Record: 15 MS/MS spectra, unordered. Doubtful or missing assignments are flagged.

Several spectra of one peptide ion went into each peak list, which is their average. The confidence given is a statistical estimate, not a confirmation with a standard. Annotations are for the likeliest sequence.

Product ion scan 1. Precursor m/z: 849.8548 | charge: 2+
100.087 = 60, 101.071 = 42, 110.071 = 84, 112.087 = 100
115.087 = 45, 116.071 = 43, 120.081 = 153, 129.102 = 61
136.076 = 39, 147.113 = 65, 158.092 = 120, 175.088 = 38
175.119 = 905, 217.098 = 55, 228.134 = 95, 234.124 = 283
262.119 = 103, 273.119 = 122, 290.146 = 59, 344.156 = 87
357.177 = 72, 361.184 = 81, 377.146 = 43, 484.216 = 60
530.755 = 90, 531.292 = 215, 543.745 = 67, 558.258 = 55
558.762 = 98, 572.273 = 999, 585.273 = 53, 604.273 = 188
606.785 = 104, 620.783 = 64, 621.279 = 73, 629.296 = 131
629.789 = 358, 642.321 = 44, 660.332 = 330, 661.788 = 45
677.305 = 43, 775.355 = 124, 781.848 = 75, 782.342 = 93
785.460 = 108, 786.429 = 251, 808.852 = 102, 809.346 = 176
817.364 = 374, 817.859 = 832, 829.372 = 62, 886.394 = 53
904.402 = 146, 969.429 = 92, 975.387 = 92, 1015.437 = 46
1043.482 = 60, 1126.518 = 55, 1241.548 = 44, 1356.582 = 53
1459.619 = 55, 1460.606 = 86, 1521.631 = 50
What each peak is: 175.12 y1 +R; 290.15 y2 +D; 361.18 y3 +A; 531.29 y5 +GL; 660.33 y6 +E; 775.36 y7 +D; 904.40 y8 +E; 530.76 y9++ +R; 604.27 y10++ +M(+15.99); 661.79 y11++ +N(+0.98); 262.12 b2 +NF; 377.15 b3 +D; 158.09 y1-NH3; 273.12 y2-NH3; 344.16 y3-NH3; 642.32 y6-H2O; 886.39 y8-H2O; 1043.48 y9-NH3; 572.27 y10-CH4SO++; 629.79 y11-CH4SO++; 975.39 b8-CH4SO; 1460.61 b13-CH4SO; 234.12 a2; 817.86 precursor-CH4SO++; 357.18 internal-GLAD; 112.09 imm(R-NH3); 120.08 imm(F)
Peptide: NFDN(+0.98)M(+15.99)REDEGLADR
Match confidence: 99%
Theoretical neutral mass: 1697.6951 Da
Bonds covered: 11 of 13
Protein match: Alkyl hydroperoxide reductase C (ahpC, P0AE08)
Location: 107-120

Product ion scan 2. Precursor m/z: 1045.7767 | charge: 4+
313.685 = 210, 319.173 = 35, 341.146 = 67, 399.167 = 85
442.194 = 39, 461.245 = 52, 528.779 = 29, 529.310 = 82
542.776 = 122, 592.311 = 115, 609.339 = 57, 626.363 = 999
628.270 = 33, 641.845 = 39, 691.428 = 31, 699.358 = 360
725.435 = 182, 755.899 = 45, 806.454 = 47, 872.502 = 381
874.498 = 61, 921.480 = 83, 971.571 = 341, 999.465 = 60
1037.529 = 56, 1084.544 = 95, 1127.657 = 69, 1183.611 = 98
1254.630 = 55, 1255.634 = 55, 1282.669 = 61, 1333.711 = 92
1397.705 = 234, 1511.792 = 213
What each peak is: 319.17 y3 +SGR; 529.31 y5 +PI; 626.36 y6 +P; 313.69 y6++; 725.44 y7 +V; 872.50 y8 +F; 971.57 y9 +V; 1127.66 y11 +GV; 691.43 b7; 806.45 b8 +D; 921.48 b9 +D; 461.25 b9++; 1084.54 b10 +Y; 542.78 b10++; 1183.61 b11 +V; 592.31 b11++; 641.85 b12++ +V; 1397.71 b13 +D; 699.36 b13++; 755.90 b14++ +I; 1254.63 b22++; 609.34 y6-NH3; 1511.79 y14-CH4SO; 341.15 internal-PQD; 399.17 internal-PWD; 442.19 internal-PQDT; 628.27 internal-PQDTW
Peptide: PAGRPLVDDYVVDIPQDTWIEQPWDM(+15.99)GVVFVPPISGR
Match confidence: 90%
Theoretical neutral mass: 4179.0776 Da
Bonds covered: 16 of 36
Protein match: Xanthine-guanine phosphoribosyltransferase (gpt, P0A9M5)
Location: 116-152

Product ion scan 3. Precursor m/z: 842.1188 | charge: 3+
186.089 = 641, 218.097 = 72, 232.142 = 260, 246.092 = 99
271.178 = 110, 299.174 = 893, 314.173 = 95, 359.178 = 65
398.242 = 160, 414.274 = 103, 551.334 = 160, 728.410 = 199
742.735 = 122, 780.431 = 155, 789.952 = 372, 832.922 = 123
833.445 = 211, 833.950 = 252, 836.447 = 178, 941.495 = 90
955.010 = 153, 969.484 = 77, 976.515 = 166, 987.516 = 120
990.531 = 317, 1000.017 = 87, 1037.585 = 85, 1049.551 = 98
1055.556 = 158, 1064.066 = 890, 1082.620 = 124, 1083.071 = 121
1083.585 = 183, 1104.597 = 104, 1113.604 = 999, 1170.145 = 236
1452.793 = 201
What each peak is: 414.27 y4; 551.33 y5 +H; 1082.62 y9; 789.95 y13++; 955.01 y16++ +TND; 990.53 y17++ +A; 1064.07 y18++ +F; 1113.60 y19++ +V; 742.74 y19+++; 1170.15 y20++ +I; 780.43 y20+++; 186.09 b2 +NA; 299.17 b3 +I; 398.24 b4 +V; 987.52 b17++; 1055.56 y18-NH3++; 271.18 a3; 836.45 precursor-NH3+++
Peptide: NAIVFATNDKRPDFLRDHPAVK
Match confidence: 90%
Theoretical neutral mass: 2523.3346 Da
Bonds covered: 9 of 21
Protein match: Cyclic di-GMP-binding protein (bcsB, P37652)
Location: 276-297

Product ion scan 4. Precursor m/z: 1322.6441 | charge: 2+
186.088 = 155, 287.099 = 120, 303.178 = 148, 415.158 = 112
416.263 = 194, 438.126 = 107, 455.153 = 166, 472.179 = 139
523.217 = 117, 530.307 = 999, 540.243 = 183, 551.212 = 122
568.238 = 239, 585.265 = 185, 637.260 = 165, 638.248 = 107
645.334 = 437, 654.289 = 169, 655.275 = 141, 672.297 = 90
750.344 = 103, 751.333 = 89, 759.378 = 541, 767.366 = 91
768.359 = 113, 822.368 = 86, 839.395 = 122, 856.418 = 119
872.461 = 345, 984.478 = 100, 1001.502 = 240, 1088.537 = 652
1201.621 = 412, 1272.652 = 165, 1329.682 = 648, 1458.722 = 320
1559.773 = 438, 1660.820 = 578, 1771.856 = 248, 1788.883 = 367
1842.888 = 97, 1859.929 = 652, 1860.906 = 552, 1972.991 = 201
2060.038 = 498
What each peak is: 303.18 y2 +QR; 416.26 y3 +L; 530.31 y4 +N; 645.33 y5 +N(+0.98); 759.38 y6 +N; 872.46 y7 +I; 1001.50 y8 +E; 1088.54 y9 +S; 1201.62 y10 +L; 1272.65 y11 +A; 1329.68 y12 +G; 1458.72 y13 +E; 1559.77 y14 +T; 1660.82 y15 +T; 1788.88 y16 +Q; 1859.93 y17 +A; 1972.99 y18 +L; 2060.04 y19 +S; 186.09 b2 +NA; 415.16 b4 +ND; 472.18 b5 +G; 585.27 b6 +I; 672.30 b7 +S; 856.42 b9 +LA; 984.48 b10 +Q; 1771.86 y16-NH3; 1842.89 y17-NH3; 455.15 b5-NH3; 568.24 b6-NH3; 654.29 b7-H2O; 655.28 b7-NH3; 767.37 b8-H2O; 768.36 b8-NH3; 839.40 b9-NH3; 287.10 internal-NDG; 1860.91 y17 isotope
Peptide: NANDGISLAQTTEGALSEINN(+0.98)NLQR
Match confidence: 90%
Could also be: NANDGISLAQTTEGALSEINNN(+0.98)LQR (10%)
Localization is not certain.
Theoretical neutral mass: 2643.2736 Da
Bonds covered: 21 of 24

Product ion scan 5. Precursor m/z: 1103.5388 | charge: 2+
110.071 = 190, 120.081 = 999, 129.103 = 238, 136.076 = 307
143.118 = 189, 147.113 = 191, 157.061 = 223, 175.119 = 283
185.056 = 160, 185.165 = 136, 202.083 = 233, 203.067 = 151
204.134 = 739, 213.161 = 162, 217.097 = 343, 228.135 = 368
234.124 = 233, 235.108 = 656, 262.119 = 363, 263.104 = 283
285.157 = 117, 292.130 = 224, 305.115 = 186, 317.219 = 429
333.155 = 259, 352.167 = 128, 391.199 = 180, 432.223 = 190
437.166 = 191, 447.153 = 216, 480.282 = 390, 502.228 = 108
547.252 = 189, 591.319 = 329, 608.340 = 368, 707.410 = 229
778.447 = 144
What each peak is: 147.11 y1 +K; 204.13 y2 +G; 317.22 y3 +L; 480.28 y4 +Y; 608.34 y5 +Q; 707.41 y6 +V; 778.45 y7 +A; 203.07 b2 +N(+0.98)S; 129.10 y1-H2O; 591.32 y5-NH3; 185.06 b2-H2O; 447.15 b4-H2O; 185.17 internal-LV-CO; 213.16 internal-LV; 228.14 internal-VQ; 235.11 internal-N(+0.98)F-CO; 263.10 internal-N(+0.98)F; 292.13 internal-QY; 352.17 internal-FFG; 391.20 internal-VQY; 120.08 imm(F); 136.08 imm(Y)
Peptide: N(+0.98)SN(+0.98)FFGLVDGLN(+0.98)FAVQYLGK
Match confidence: 90%
Theoretical neutral mass: 2205.0630 Da
Bonds covered: 8 of 19
Protein match: Outer membrane porin F (ompF, P02931)
Location: 163-182

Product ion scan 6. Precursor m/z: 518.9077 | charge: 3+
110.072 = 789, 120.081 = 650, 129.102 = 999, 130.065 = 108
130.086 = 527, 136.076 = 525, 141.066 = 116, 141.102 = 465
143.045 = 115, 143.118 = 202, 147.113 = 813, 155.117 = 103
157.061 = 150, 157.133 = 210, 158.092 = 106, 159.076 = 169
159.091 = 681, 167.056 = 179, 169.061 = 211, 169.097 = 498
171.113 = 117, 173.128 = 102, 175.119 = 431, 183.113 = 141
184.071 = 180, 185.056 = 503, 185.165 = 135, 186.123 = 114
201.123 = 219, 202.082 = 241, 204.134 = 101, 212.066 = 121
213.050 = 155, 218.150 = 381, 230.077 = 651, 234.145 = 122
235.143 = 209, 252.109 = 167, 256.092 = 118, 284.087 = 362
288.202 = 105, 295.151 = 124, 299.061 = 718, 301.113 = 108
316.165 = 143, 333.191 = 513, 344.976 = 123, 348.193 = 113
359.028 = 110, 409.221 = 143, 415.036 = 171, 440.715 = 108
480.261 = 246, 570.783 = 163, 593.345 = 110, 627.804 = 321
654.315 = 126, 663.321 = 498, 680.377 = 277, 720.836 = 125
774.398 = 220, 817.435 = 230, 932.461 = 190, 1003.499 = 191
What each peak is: 147.11 y1 +K; 333.19 y2 +W; 480.26 y3 +F; 593.35 y4 +L; 680.38 y5 +S; 817.44 y6 +H; 409.22 y6++; 932.46 y7 +N(+0.98); 1003.50 y8 +A; 570.78 y9++ +H; 627.80 y11++ +GG; 663.32 y12++ +A; 720.84 y13++ +N(+0.98); 230.08 b2 +NN(+0.98); 301.11 b3 +A; 129.10 y1-H2O; 130.09 y1-NH3; 316.17 y2-NH3; 654.32 y12-H2O++; 212.07 b2-H2O; 213.05 b2-NH3; 284.09 b3-NH3; 202.08 a2; 173.13 internal-SL-CO; 183.11 internal-SL-H2O; 201.12 internal-SL; 252.11 internal-GGH; 348.19 internal-SLF; 110.07 imm(H); 120.08 imm(F); 159.09 imm(W)
Peptide: NN(+0.98)AGGHAN(+0.98)HSLFWK
Match confidence: 70%
Could also be: N(+0.98)NAGGHAN(+0.98)HSLFWK (30%)
Localization is not certain.
Protein match: Superoxide dismutase [Mn] (sodA, P00448)
Location: 74-87

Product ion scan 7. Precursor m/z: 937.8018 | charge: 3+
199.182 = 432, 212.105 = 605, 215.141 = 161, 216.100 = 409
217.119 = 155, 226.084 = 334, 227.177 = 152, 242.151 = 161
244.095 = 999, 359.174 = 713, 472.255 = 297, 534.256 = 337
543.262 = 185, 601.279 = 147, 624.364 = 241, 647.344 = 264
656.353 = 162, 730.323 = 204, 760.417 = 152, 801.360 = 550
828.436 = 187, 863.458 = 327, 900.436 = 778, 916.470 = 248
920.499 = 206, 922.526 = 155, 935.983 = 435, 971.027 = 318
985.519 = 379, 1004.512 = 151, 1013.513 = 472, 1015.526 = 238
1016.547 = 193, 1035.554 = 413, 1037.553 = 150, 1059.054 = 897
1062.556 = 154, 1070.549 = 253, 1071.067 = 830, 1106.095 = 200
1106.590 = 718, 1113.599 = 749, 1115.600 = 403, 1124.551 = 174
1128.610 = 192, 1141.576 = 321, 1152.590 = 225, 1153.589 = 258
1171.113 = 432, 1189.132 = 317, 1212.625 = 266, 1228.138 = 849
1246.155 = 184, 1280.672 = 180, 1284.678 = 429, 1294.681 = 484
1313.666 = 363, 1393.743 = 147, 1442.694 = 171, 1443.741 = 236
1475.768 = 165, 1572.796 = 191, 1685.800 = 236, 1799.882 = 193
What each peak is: 624.36 y5; 922.53 y8 +ANI; 1037.55 y9 +D; 1152.59 y10 +D; 1280.67 y11 +K; 1393.74 y12 +L; 828.44 y14++ +N(+0.98)F; 920.50 y16++ +LA; 971.03 y17++ +T; 1035.55 y18++ +E; 1071.07 y19++ +A; 1106.59 y20++ +A; 1171.11 y21++ +E; 1228.14 y22++ +N; 1284.68 y23++ +L; 244.10 b2 +NE; 1062.56 y19-NH3++; 226.08 b2-H2O; 1246.16 b23-H2O++; 216.10 a2; 1153.59 y10 isotope
Peptide: NELNEAAETLAN(+0.98)FLKDDANIHAIQR
Match confidence: 99%
Theoretical neutral mass: 2810.3835 Da
Bonds covered: 15 of 24
Protein match: Phosphoheptose isomerase (gmhA, P63224)
Location: 8-32

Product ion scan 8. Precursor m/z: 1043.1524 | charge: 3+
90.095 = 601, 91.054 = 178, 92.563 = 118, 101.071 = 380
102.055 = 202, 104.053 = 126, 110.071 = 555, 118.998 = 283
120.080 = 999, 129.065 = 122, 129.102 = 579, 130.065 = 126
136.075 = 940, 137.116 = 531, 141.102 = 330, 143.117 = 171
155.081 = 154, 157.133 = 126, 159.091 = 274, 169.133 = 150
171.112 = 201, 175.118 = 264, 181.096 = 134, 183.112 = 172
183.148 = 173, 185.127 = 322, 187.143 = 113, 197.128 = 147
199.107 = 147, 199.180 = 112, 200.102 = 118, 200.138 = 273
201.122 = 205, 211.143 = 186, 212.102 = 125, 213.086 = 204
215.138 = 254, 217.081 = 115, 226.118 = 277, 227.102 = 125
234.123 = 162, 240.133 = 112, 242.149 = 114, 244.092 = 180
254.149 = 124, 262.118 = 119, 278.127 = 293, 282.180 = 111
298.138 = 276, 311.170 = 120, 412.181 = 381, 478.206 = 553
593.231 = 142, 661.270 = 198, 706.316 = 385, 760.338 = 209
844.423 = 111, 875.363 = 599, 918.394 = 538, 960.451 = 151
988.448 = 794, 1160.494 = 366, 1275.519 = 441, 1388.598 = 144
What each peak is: 175.12 y1 +R; 278.13 y2 +C; 478.21 y4 +AE; 593.23 y5 +D; 706.32 y6 +I; 918.39 y8 +PD; 1160.49 y11 +GNA; 1275.52 y12 +N(+0.98); 1388.60 y13 +L; 262.12 b2 +NF; 661.27 b5 +FDH; 760.34 b6 +V; 875.36 b7 +D; 988.45 b8 +I; 234.12 a2; 960.45 a8; 282.18 internal-IPA; 298.14 internal-PAE; 412.18 internal-PAEN; 102.06 imm(E); 110.07 imm(H); 120.08 imm(F)
Peptide: NFFDHVDIPAENINLLN(+0.98)GNAPDIDAECR
Match confidence: 99%
Theoretical neutral mass: 3126.4353 Da
Bonds covered: 14 of 27
Protein match: Glucosamine-6-phosphate deaminase (nagB, P0A759)
Location: 92-119

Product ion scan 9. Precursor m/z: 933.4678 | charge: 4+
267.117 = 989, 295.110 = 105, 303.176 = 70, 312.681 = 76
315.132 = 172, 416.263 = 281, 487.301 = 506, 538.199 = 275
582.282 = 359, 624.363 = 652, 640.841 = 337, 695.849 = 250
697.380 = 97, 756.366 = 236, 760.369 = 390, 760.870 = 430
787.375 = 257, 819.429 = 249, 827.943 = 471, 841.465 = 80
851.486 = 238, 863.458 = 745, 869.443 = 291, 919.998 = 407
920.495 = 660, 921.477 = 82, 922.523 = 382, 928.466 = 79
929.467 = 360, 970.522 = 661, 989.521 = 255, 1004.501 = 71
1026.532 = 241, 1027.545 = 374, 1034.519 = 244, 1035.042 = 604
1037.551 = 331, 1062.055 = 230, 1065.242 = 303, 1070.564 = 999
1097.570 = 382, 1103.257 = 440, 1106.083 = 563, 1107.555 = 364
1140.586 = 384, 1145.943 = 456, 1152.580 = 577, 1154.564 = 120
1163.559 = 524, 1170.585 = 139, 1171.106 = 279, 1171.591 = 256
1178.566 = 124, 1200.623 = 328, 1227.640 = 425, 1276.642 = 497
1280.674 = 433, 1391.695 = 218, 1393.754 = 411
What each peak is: 303.18 y2 +QR; 416.26 y3 +I; 487.30 y4 +A; 624.36 y5 +H; 312.68 y5++; 851.49 y7 +NI; 922.52 y8 +A; 1037.55 y9 +D; 1152.58 y10 +D; 1280.67 y11 +K; 640.84 y11++; 1393.75 y12 +L; 697.38 y12++; 827.94 y14++ +NF; 863.46 y15++ +A; 920.00 y16++ +L; 970.52 y17++ +T; 1035.04 y18++ +E; 1070.56 y19++ +A; 1106.08 y20++ +A; 1170.59 y21++ +E; 1027.55 y27+++; 1065.24 y28+++ +L; 1200.62 y31+++ +YQD; 295.11 b2 +MY; 538.20 b4 +QD; 1034.52 b8; 1163.56 b9 +E; 582.28 b9++; 1276.64 b10 +L; 1391.70 b11 +N(+0.98); 760.87 b12++ +E; 819.43 y14-NH3++; 1026.53 y18-NH3++; 1062.06 y19-NH3++; 1097.57 y20-NH3++; 787.38 b13-H2O++; 267.12 a2; 920.50 y16++ isotope; 1171.11 y21++ isotope; 1171.59 y21++ 2nd isotope
Peptide: MYQDLIRNELN(+0.98)EAAETLANFLKDDANIHAIQR
Match confidence: 99%
Theoretical neutral mass: 3729.8421 Da
Bonds covered: 25 of 31
Protein match: Phosphoheptose isomerase (gmhA, P63224)
Location: 1-32

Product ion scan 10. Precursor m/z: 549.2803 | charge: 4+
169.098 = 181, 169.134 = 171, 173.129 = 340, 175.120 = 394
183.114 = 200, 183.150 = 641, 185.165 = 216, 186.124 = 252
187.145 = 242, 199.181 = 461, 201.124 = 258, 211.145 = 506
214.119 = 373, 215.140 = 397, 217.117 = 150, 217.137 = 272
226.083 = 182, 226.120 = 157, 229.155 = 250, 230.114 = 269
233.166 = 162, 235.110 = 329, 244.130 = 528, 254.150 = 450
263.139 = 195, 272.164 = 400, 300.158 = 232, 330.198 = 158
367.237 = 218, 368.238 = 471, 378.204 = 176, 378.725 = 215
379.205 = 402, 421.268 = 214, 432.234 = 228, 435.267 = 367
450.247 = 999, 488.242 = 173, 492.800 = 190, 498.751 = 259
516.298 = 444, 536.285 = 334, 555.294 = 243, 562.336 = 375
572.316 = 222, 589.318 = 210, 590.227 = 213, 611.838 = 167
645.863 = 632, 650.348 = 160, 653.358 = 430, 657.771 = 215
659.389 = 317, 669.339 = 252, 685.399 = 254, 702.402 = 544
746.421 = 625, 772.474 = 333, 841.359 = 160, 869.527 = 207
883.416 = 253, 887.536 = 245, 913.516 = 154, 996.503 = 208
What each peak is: 175.12 y1 +R; 516.30 y4 +PML; 653.36 y5 +H; 883.42 y7 +DD; 996.50 y8 +I; 498.75 y8++; 555.29 y9++ +L; 611.84 y10++ +L; 590.23 b5; 841.36 b8-H2O
Peptide: MSNQEPATILLIDDHPMLR
Match confidence: 90%
Theoretical neutral mass: 2193.0922 Da
Bonds covered: 8 of 18
Protein match: Nitrate/nitrite response regulator protein NarL (narL, P0AF28)
Location: 1-19

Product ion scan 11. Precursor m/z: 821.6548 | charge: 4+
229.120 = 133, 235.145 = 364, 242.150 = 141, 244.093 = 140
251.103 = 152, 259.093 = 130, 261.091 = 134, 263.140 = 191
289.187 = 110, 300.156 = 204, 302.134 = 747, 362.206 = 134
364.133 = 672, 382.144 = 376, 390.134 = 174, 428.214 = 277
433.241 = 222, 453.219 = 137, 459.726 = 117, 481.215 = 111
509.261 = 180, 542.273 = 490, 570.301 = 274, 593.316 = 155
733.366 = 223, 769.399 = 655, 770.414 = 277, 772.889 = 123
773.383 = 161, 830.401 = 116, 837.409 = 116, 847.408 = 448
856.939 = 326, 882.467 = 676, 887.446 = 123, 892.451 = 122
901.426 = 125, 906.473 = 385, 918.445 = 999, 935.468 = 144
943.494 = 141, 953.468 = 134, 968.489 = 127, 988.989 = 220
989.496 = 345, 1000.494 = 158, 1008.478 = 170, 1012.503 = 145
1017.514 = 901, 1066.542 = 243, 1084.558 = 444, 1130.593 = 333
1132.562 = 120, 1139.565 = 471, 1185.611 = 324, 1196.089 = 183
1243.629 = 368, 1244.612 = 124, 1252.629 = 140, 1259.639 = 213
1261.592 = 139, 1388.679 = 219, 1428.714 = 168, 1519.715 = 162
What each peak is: 362.21 y3 +NTK; 433.24 y4 +A; 570.30 y5 +H; 733.37 y6 +Y; 847.41 y7 +N; 918.45 y8 +A; 459.73 y8++; 1017.51 y9 +V; 509.26 y9++; 1130.59 y10 +I; 1259.64 y11 +E; 1388.68 y12 +E; 1519.72 y13 +M; 1196.09 y21++; 1252.63 y22++ +L; 382.14 b3 +MSY; 481.22 b4 +V; 901.43 y8-NH3; 1000.49 y9-NH3; 1243.63 y22-H2O++; 364.13 b3-H2O; 453.22 a4; 300.16 internal-EGL; 390.13 internal-MEE
Peptide: MSYVEGLLSSNQKDVLMEEIVANYHANTK
Match confidence: 99%
Theoretical neutral mass: 3282.5901 Da
Bonds covered: 15 of 28
Protein match: Phosphate acetyltransferase (pta, P0A9M8)
Location: 72-100

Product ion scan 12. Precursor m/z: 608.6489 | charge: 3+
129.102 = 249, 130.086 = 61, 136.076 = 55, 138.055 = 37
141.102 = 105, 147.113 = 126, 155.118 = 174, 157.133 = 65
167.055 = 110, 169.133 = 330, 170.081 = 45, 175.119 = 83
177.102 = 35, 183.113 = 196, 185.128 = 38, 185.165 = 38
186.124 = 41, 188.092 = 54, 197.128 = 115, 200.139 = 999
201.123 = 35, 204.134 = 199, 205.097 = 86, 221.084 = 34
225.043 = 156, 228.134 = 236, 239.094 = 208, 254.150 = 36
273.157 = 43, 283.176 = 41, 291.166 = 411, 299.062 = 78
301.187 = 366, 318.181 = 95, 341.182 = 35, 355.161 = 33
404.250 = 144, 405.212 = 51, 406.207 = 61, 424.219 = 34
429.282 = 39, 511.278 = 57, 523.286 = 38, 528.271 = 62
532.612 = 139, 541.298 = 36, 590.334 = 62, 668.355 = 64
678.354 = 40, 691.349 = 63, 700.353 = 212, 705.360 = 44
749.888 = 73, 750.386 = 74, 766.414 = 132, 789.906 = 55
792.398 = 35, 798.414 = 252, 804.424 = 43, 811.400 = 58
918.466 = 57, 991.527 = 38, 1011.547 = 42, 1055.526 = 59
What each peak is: 147.11 y1 +K; 204.13 y2 +G; 301.19 y3 +P; 429.28 y4 +K; 705.36 y6 +EM(+15.99); 804.42 y7 +V; 918.47 y8 +N; 1055.53 y9 +H; 528.27 y9++; 700.35 y13++; 749.89 y14++ +V; 798.41 y15++ +P; 532.61 y15+++; 129.10 y1-H2O; 130.09 y1-NH3; 186.12 y2-H2O; 283.18 y3-H2O; 991.53 y9-CH4SO; 668.36 y13-CH4SO++; 691.35 y13-H2O++; 766.41 y15-CH4SO++; 789.91 y15-NH3++; 201.12 a2; 254.15 internal-PVG; 341.18 internal-PVGS; 541.30 internal-PVGSTV; 750.39 y14++ isotope
Peptide: N(+0.98)IPVGSTVHNVEM(+15.99)KPGK
Match confidence: 99%
Theoretical neutral mass: 1822.9247 Da
Bonds covered: 11 of 16
Protein match: Large ribosomal subunit protein uL2 (rplB, P60422)
Location: 134-150

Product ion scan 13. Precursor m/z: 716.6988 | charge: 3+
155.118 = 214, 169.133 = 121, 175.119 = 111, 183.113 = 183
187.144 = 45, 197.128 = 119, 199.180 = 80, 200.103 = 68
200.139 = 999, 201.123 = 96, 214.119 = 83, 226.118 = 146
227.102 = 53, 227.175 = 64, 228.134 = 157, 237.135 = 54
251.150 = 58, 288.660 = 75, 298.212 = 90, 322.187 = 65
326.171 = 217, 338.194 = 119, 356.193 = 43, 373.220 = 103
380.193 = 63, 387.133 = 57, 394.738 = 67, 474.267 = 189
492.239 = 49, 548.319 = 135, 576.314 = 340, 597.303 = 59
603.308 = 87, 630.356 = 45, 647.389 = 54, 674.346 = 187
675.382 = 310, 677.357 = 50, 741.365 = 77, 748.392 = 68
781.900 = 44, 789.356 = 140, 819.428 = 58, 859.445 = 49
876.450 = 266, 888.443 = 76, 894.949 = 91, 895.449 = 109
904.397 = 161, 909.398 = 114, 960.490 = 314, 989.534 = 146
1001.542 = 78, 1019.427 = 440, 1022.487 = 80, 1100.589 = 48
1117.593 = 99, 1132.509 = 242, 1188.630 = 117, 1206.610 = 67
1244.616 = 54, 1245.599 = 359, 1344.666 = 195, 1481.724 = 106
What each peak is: 175.12 y1 +R; 373.22 y3 +PT; 474.27 y4 +T; 603.31 y5 +E; 674.35 y6 +A; 904.40 y8 +DD; 1019.43 y9 +N(+0.98); 1132.51 y10 +L; 1245.60 y11 +L; 1344.67 y12 +V; 1481.72 y13 +H; 741.37 y13++; 960.49 y17++; 326.17 b3 +N(+0.98)IP; 888.44 b16++; 356.19 y3-NH3; 201.12 a2; 380.19 internal-ELH; 576.31 internal-PVELH; 675.38 internal-PVELHV
Peptide: N(+0.98)IPVELHVLLN(+0.98)DDAETPTR
Match confidence: 99%
Theoretical neutral mass: 2147.0746 Da
Bonds covered: 13 of 18
Protein match: Glutaredoxin 2 (grxB, P0AC59)
Location: 23-41

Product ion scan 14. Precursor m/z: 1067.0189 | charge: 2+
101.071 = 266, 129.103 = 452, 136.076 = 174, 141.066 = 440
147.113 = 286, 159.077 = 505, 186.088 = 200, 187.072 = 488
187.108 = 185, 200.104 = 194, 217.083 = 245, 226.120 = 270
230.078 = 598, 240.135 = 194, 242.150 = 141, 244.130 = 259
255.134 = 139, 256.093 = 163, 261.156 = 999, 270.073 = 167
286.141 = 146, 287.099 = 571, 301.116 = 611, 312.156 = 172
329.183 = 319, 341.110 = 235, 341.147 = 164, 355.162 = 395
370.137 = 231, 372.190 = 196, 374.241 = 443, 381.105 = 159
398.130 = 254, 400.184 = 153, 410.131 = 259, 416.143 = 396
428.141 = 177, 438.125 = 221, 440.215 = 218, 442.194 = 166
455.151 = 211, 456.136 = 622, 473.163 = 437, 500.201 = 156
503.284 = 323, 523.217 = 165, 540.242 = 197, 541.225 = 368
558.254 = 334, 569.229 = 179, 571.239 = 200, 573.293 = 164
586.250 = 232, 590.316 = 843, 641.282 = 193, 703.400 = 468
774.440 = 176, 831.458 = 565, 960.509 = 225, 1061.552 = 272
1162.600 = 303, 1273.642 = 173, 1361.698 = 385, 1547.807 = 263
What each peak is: 147.11 y1 +K; 261.16 y2 +N; 374.24 y3 +I; 503.28 y4 +E; 590.32 y5 +S; 703.40 y6 +L; 774.44 y7 +A; 831.46 y8 +G; 960.51 y9 +E; 1061.55 y10 +T; 1162.60 y11 +T; 1361.70 y13 +AQ; 1547.81 y15 +SV; 186.09 b2 +NA; 301.12 b3 +N(+0.98); 416.14 b4 +D; 473.16 b5 +G; 586.25 b6 +I; 129.10 y1-H2O; 244.13 y2-NH3; 573.29 y5-NH3; 1273.64 y12-NH3; 398.13 b4-H2O; 455.15 b5-H2O; 456.14 b5-NH3; 558.25 a6; 159.08 internal-AN(+0.98)-CO; 187.07 internal-AN(+0.98); 187.11 internal-SV; 200.10 internal-AQ; 217.08 internal-SE; 242.15 internal-GAL; 286.14 internal-DGI; 329.18 internal-GALS; 101.07 imm(Q)
Peptide: NAN(+0.98)DGISVAQTTEGALSEINK
Match confidence: 65%
Could also be: N(+0.98)ANDGISVAQTTEGALSEINK (35%)
Localization is not certain.

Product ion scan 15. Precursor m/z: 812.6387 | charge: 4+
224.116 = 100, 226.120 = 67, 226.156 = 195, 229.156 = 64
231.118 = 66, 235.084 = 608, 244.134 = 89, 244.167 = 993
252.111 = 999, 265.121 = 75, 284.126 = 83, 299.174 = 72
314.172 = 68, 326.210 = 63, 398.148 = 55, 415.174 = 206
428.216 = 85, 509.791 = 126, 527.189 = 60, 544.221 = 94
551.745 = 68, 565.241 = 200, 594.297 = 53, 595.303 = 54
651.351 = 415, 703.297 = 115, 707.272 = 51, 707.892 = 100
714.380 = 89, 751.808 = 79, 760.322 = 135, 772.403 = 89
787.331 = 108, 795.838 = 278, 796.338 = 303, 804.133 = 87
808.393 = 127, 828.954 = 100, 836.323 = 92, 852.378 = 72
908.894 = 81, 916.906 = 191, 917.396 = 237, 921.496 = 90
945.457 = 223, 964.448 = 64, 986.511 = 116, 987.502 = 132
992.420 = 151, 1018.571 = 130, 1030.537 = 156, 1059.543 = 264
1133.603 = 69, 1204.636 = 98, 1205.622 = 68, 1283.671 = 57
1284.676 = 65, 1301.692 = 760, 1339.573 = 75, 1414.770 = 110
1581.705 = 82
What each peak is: 244.17 y2 +PK; 1018.57 y8; 509.79 y8++; 1133.60 y9 +D; 1204.64 y10 +A; 1301.69 y11 +P; 651.35 y11++; 1414.77 y12 +I; 707.89 y12++; 828.95 y14++ +LE; 986.51 y17++ +EN(+0.98)A; 252.11 b2 +NH; 415.17 b3 +Y; 544.22 b4 +E; 836.32 b6 +YE; 992.42 b8 +VG; 565.24 b9++ +H; 703.30 b11++ +FE; 796.34 b13++ +N(+0.98)A; 917.40 b15++ +LE; 964.45 b24+++; 226.16 y2-H2O; 1283.67 y11-H2O; 1284.68 y11-NH3; 235.08 b2-NH3; 398.15 b3-NH3; 527.19 b4-NH3; 751.81 b12-H2O++; 787.33 b13-H2O++; 224.12 a2; 808.39 precursor-NH3++++; 284.13 internal-PAD; 314.17 internal-ALE; 1205.62 y10 isotope
Peptide: NHYEYEVGHFEN(+0.98)ALEIPADTFREQLPK
Match confidence: 99%
Theoretical neutral mass: 3246.5258 Da
Bonds covered: 16 of 26
Protein match: tRNA uridine(34) hydroxylase (trhO, P24188)
Location: 157-183

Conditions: Sample origin: Escherichia coli. Method used for fragmentation: HCD.